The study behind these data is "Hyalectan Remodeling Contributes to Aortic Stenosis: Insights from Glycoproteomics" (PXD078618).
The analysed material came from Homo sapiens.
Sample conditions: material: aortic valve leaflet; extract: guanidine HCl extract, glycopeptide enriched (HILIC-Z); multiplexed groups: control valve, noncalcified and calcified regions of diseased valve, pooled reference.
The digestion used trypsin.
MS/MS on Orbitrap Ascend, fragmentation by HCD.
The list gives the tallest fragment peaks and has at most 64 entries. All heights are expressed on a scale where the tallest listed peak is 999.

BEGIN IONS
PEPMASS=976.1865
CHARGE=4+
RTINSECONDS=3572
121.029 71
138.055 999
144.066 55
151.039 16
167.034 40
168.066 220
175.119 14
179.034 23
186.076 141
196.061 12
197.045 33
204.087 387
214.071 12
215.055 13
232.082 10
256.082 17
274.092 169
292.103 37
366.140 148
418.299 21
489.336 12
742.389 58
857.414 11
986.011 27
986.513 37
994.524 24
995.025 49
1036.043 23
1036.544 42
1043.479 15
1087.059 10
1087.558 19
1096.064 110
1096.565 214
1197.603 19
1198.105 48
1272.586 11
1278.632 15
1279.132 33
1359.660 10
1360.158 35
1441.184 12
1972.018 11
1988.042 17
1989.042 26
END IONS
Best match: [TMTpro]-LAN[Glycan:HexNAc4Hex5NeuAc1]LTQGEDQYYLR 0.90
Modified residues: a TMTpro tag on the N-terminus and an N-glycan of composition HexNAc4Hex5NeuAc1 on N3
Precursor error: +1.6 ppm
Taxon: Homo sapiens
Measured neutral mass: 3900.717 Da
Order taken from the database: N3-L4, T5-Q6, G7-E8, Q10-L13
Fragment annotation: 138.055 [HexNAc fragment oxonium], 144.066 [HexNAc fragment oxonium], 168.066 [HexNAc-2H2O oxonium], 175.119 [y1+], 186.076 [HexNAc-H2O oxonium], 204.087 [HexNAc oxonium], 274.092 [NeuAc-H2O oxonium], 292.103 [NeuAc oxonium], 366.140 [HexHexNAc oxonium], 418.299 [b1+], 489.336 [b2+], 742.389 [y5+], 857.414 [y6+], 994.524 [Y0++], 995.025 [Y0++ isotope], 1043.479 [y8+], 1096.064 [Y1++], 1096.565 [Y1++ isotope], 1197.603 [Y2++], 1198.105 [Y2++ isotope], 1272.586 [y10+], 1278.632 [Y3++], 1279.132 [Y3++ isotope], 1359.660 [Y4++], 1988.042 [Y0+], 1989.042 [Y0+ isotope]